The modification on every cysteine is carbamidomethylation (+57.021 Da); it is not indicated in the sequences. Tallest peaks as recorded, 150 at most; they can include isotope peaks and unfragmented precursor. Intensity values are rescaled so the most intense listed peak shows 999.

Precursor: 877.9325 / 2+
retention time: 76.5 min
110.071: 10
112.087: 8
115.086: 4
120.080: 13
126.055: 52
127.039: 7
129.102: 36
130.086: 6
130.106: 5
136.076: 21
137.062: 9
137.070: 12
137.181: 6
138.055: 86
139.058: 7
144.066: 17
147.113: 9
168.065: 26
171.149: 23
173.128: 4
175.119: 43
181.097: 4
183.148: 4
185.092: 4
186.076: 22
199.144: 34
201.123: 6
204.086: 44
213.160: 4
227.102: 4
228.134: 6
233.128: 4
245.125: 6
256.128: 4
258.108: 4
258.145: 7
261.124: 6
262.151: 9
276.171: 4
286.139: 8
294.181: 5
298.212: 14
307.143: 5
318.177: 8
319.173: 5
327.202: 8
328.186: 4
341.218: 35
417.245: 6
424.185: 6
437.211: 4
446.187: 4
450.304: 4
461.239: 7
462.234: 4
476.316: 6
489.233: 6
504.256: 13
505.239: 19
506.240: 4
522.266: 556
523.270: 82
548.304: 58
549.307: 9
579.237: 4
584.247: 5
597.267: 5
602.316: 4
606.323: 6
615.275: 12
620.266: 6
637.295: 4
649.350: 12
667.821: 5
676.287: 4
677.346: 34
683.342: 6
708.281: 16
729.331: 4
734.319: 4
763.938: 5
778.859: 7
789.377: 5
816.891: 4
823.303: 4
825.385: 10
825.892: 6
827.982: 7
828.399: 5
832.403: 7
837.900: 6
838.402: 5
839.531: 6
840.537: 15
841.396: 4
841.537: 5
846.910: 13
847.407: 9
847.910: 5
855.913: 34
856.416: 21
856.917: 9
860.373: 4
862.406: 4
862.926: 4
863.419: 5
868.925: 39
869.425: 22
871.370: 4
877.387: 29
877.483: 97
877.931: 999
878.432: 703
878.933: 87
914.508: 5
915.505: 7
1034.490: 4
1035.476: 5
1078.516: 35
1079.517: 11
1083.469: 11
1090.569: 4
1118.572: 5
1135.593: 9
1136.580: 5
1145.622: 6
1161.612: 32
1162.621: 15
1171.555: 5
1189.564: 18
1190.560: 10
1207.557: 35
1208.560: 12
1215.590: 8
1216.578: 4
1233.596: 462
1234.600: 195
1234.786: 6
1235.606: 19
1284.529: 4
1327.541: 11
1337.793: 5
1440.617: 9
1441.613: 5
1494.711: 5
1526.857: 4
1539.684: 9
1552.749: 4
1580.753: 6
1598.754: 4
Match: VVVLDEPTSGVDPYSR with a sodium ion in place of a proton (+21.982 Da); the site is not settled (about even)
Peak annotations: 175.119 -> y1 | 262.151 -> y2 | 522.266 -> y4 | 637.295 -> y5 | 1078.516 -> y10 | 1207.557 -> y11 | 729.331 -> y13^2 | 778.859 -> y14^2 | 828.399 -> y15^2 | 199.144 -> b2 | 298.212 -> b3 | 548.304 -> b5 | 677.346 -> b6 | 1118.572 -> b11 | 1233.596 -> b12 | 1580.753 -> b15 | 245.125 -> y2-17 | 504.256 -> y4-18 | 505.239 -> y4-17 | 620.266 -> y5-17 | 862.406 -> y8-18 | 1327.541 -> y12-17 | 1440.617 -> y13-17 | 1539.684 -> y14-17 | 1215.590 -> b12-18 | 171.149 -> a2 | 649.350 -> a6 | 1090.569 -> a11 | 1552.749 -> a15 | 868.925 -> prec-18^2 | 877.931 -> prec^2 | 213.160 -> VL internal | 227.102 -> EP internal | 233.128 -> PY-28 internal | 261.124 -> PY internal | 286.139 -> PTS internal | 112.087 -> imm(R-17) | 136.076 -> imm(Y) | 506.240 -> y4-17 iso1 | 523.270 -> y4 iso1 | 549.307 -> b5 iso1 | 869.425 -> prec-18^2 iso1 | 878.432 -> prec^2 iso1 | 878.933 -> prec^2 iso2 | 1079.517 -> y10 iso1 | 1208.560 -> y11 iso1 | 1234.600 -> b12 iso1 | 1235.606 -> b12 iso2 | 1441.613 -> y13-17 iso1

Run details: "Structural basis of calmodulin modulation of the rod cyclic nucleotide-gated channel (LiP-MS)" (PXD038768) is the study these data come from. Organism(s): Bos taurus. Conditions of this sample: material: rod outer segment membranes. The peptides result from digestion with trypsin. The instrument was Orbitrap Exploris 480, and the fragmentation method was HCD.